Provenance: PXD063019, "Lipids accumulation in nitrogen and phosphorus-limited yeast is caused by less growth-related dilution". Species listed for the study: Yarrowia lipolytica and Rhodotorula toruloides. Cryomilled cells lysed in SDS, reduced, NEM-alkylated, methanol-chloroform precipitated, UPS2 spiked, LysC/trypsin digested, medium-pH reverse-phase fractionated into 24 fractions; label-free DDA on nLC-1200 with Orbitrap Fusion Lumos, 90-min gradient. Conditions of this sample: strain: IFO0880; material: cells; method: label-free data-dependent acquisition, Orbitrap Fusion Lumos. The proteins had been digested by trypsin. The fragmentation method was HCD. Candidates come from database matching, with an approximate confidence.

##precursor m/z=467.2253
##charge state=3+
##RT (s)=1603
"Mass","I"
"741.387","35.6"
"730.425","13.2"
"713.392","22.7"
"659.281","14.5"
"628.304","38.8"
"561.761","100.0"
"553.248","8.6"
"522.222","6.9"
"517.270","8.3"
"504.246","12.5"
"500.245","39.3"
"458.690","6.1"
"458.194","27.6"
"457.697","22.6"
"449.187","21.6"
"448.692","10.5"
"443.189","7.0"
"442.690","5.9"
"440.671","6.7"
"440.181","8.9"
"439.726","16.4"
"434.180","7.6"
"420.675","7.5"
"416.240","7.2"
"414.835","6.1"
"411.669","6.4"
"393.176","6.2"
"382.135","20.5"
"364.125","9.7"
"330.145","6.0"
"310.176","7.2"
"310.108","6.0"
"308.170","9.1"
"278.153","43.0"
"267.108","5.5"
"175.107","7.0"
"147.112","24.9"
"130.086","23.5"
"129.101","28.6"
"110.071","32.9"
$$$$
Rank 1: RDIDQIHEDMK [99%]
Modifications: none
Precursor mass error: -1.5 ppm
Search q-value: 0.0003
Neutral mass: 1398.654 Da
Order not shown by the fragments: R1-D4
Peak annotations: {"immonium H": 110.071, "y1-18": 129.101, "y1-17": 130.086, "y1": 147.112, "internal HE": 267.108, "y2": 278.153, "y5^2": 330.145, "internal HED-18": 364.125, "internal HED": 382.135, "y3": 393.176, "b7^2": 439.726, "b4": 500.245, "b8^2": 504.246, "y4": 522.222, "b9-17^2": 553.248, "b9^2": 561.761, "b5": 628.304, "y5": 659.281, "a6": 713.392, "b6": 741.387}